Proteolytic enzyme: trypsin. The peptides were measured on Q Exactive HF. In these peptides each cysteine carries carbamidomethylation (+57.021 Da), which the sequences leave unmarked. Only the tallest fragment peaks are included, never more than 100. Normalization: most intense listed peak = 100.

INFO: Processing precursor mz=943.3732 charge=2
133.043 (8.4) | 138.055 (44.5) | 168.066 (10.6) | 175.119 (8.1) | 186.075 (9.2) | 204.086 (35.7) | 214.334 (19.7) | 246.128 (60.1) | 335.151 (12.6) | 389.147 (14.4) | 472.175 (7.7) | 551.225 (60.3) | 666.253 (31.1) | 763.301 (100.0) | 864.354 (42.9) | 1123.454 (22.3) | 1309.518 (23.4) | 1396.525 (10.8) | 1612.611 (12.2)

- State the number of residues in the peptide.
  16 residues in total.

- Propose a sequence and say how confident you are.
  CIDTSGECVTPN[Deamidated]SECR - secure, 99%

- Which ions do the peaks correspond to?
  133.043 a1; 175.119 y1; 246.128 a2; 335.151 y2; 389.147 b3; 551.225 y4; 666.253 y5; 763.301 b7; 864.354 y7; 1123.454 b10; 1309.518 y11; 1612.611 y14

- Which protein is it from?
  Apple domain-containing protein (DPMN_079642, A0A9D4BQ93), residues 164 to 179; the same sequence is also encoded elsewhere (other genes: 1).

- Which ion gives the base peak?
  The ion b7 gives the peak at m/z 763.301; it corresponds to the first 7 residues (CIDTSGE), charge 1+.

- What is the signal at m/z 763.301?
  The peak at m/z 763.301 is the ion b7, which here means the first 7 residues (CIDTSGE), charge 1+.